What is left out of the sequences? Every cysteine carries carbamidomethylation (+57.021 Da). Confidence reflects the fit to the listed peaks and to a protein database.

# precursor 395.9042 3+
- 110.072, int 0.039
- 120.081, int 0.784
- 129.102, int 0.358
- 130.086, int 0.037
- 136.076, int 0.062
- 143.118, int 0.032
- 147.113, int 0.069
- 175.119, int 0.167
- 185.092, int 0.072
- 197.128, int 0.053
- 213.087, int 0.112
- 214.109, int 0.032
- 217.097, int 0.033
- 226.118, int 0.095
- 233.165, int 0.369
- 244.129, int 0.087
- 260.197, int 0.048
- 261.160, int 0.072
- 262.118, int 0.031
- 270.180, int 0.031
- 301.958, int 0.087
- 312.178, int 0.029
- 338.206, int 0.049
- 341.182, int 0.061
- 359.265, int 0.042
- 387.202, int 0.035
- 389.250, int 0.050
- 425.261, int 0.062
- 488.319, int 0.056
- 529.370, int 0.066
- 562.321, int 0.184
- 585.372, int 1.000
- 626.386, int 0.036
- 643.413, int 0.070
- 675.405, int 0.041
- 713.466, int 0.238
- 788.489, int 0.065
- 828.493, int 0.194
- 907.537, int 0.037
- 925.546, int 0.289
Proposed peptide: IFPDKPVTLR
Certainty: 99%
Mods: none; Monoisotopic mass: 1184.6917 Da; Mass error: -0.8 ppm; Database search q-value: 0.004; Source protein: Large ribosomal subunit protein uL16c (rpl16, Q3C1L8); Residues: 68-77; Observed mass: 1184.691 Da
Labelled peaks:
y1 175.119
y3 389.250
y4 488.319
y5 585.372
y6 713.466
y7 828.493
y8 925.546
b2 261.160
y8-H2O 907.537
b6-NH3++ 341.182
a2 233.165
internal-PD-CO 185.092
internal-PV 197.128
internal-PD 213.087
internal-DK 244.129
immonium F 120.081

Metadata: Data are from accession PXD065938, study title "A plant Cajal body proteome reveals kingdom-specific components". Source organism: Nicotiana benthamiana. Sample conditions: material: leaf; extract: streptavidin-enriched biotinylated proteins; treatment: biotin labelling; method: Q Exactive HF, top7; pooled peak list. Digestion was done with trypsin. Processing: isotope clusters collapsed and converted to charge 1; other peaks left as measured.